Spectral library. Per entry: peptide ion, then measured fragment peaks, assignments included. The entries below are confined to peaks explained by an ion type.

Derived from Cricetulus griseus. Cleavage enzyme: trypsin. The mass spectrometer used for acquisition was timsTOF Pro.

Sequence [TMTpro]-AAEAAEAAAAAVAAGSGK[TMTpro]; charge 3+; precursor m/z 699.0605
102.056	95	Imm-E
451.325	33	y(1)
508.339	169	y(2)
548.338	30	a(3)
576.329	399	b(3)
595.366	102	y(3)
647.365	710	b(4)
652.392	480	y(4)
690.405	38	a(5)
705.418	46	y(5)-H2O
718.404	971	b(5)
723.430	203	y(5)
794.468	198	y(6)
847.447	999	b(6)
918.484	889	b(7)
989.523	553	b(8)
1060.565	32	b(9)
1131.580	37	b(10)
How sure: 99%